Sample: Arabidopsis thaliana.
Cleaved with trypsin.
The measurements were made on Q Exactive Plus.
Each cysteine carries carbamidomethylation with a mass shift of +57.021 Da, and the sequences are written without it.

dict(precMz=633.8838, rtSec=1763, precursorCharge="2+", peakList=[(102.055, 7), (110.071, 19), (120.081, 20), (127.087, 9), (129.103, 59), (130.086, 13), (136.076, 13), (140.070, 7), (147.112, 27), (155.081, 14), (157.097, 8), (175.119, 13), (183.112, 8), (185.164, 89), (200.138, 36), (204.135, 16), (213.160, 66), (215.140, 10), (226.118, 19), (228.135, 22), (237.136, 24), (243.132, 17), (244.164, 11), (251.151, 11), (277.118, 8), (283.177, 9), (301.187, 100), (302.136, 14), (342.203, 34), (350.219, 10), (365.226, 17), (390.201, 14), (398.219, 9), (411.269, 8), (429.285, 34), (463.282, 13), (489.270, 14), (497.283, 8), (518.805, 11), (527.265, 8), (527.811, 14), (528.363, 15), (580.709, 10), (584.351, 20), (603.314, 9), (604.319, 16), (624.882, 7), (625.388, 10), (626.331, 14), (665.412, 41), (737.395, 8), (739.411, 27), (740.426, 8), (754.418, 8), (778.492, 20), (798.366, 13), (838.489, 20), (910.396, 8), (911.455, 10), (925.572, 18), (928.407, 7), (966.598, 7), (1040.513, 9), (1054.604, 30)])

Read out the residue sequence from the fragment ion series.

The uncharged mass of the precursor at m/z 633.8838 (2+) is 1265.753 Da.

y ladder, starting at 19.018 for water plus a proton, read from the C-terminus:
y1 147.112: +128.094 = K
y2 204.135: +57.023 = G
y3 301.187: +97.052 = P
y4 429.285: +128.098 = K
y6 665.412: +236.127 = a gap that could be H + V
y7 778.492: +113.080 = L/I
y8 925.572: +147.080 = F
y9 1054.604: +129.032 = E
Going from the last y ion to the whole peptide (MH+): 212.16 = a gap that could be L/I + V

The b series goes from the N-terminus, and its starting value is a proton (1.007):
b2 213.160: +212.153 = a gap that could be L/I + V
b3 342.203: +129.043 = E
b4 489.270: +147.067 = F
b6 739.411: +250.141 = a gap that could be H + L/I
b7 838.489: +99.078 = V

Given the precursor mass, the b ion at 739.411 and the y ion at 665.412 break bonds that are 137.06 apart: H

Combined: [212.153 Da]EFLHVKPGK. These steps give only the mass of each gap. Read L as L or I.

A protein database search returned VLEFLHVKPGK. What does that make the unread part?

Gap 212.153 -> VL (212.152)
Whole peptide: calculated 1265.750 Da, measured 1265.753.

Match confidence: 0.99
Fragment assignments:
* 102.055 = E immonium
* 110.071 = H immonium
* 120.081 = F immonium
* 127.087 = int. PG-CO
* 129.103 = y1-H2O
* 130.086 = y1-NH3
* 147.112 = y1
* 155.081 = int. PG
* 185.164 = a2
* 204.135 = y2
* 213.160 = b2
* 215.140 = int. LE-CO
* 237.136 = int. HV
* 243.132 = int. LE
* 251.151 = int. LH
* 277.118 = int. EF
* 283.177 = y3-H2O
* 301.187 = y3
* 342.203 = b3
* 350.219 = int. LHV
* 390.201 = int. LEF
* 398.219 = int. FLH
* 411.269 = y4-H2O
* 429.285 = y4
* 463.282 = y8²⁺
* 489.270 = b4
* 518.805 = y9-H2O²⁺
* 527.265 = int. EFLH
* 527.811 = y9²⁺
* 584.351 = y10²⁺
* 624.882 = precursor-H2O²⁺
* 625.388 = precursor-H2O²⁺+i
* 665.412 = y6
* 739.411 = b6
* 778.492 = y7
* 838.489 = b7
* 925.572 = y8
* 1054.604 = y9